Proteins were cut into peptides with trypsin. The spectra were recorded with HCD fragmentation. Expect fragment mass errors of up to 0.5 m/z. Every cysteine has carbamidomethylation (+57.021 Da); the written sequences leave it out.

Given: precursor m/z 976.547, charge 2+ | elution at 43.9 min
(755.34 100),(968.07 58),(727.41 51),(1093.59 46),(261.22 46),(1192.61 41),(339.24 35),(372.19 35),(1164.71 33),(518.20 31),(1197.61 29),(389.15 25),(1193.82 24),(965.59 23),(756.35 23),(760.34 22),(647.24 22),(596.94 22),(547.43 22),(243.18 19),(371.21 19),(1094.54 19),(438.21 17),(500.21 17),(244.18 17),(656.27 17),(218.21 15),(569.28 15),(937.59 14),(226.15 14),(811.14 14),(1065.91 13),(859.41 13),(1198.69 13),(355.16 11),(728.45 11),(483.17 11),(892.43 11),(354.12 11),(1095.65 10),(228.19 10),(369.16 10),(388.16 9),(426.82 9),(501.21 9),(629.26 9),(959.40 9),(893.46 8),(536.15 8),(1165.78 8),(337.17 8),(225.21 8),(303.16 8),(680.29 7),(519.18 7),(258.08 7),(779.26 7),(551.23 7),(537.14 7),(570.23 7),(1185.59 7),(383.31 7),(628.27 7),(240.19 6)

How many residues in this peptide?
The peptide is 17 residues long.

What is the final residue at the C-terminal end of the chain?
It is lysine (K).

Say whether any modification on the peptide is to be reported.
The answer is no.

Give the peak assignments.
243.18	y2-H2O
261.22	y2
355.16	a3
371.21	y3-H2O
383.31	b3
389.15	y3
426.82	b8^2
500.21	y4-H2O
518.20	y4
519.18	y4 iso1
547.43	b10^2
551.23	b5-H2O
569.28	b5
570.23	b5 iso1
596.94	b11^2
628.27	a6
629.26	y5-H2O
647.24	y5
656.27	b6
727.41	a7
755.34	b7
756.35	b7 iso1
760.34	y6
859.41	y7
965.59	b9
1093.59	b10
1094.54	b10 iso1
1192.61	b11
1197.61	y10
1198.69	y10 iso1

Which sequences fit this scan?
RILGESVPLQVLEEQNK
Chance of being right: 99%

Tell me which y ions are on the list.
y2, y3, y4, y5, y6, y7 and y10.

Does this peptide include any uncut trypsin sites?
The missed-cleavage count is 1, with no cut after R1.